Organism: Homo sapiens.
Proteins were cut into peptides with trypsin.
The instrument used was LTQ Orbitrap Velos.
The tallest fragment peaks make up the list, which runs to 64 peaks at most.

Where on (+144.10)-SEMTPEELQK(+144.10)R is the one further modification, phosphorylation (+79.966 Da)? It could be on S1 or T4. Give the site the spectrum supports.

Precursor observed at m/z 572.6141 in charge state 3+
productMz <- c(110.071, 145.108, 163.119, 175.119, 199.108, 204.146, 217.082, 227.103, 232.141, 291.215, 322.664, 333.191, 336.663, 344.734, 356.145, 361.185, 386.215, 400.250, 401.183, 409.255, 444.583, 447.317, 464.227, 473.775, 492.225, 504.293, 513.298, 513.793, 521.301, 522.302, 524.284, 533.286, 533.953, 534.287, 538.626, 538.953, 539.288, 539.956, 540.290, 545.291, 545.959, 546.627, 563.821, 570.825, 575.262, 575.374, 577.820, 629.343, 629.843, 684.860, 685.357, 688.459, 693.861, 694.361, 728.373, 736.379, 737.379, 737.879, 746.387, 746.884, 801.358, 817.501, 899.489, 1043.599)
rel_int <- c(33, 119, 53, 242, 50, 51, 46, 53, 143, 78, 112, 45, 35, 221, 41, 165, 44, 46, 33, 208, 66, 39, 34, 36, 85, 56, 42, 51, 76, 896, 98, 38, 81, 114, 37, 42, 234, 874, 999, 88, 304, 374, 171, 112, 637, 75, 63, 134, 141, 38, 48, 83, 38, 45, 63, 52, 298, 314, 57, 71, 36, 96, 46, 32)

Modification site T4, peptide (+144.10)-SEMT(+79.97)PEELQK(+144.10)R. Placement on T4 fits b1 at 232.141, b2 at 361.185 and b3 at 492.225; placement on S1 does not.

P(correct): 99%
Fragment annotation:
540.290: prec-H3PO4(3+) M+1
522.302: y7(2+)
539.956: prec-H3PO4(3+)
575.262: b4-H3PO4
175.119: y1
344.734: y4(2+)
409.255: y5(2+)
563.821: y8-H3PO4(2+)
361.185: b2
232.141: b1
629.843: y9-H3PO4(2+) M+1
629.343: y9-H3PO4(2+)
145.108: tag ion
817.501: y5
492.225: b3
688.459: y4
575.374: y3
227.103: internal PE
204.146: a1
513.793: y7-NH3(2+)
199.108: internal PE-CO
400.250: y5-H2O(2+)
333.191: a2
694.361: y10-H3PO4(2+) M+1
513.298: y7-H2O(2+)
356.145: internal PEE
447.317: y2
693.861: y10-H3PO4(2+)
801.358: b6-H3PO4
473.775: y6(2+)
464.227: a3
1043.599: y7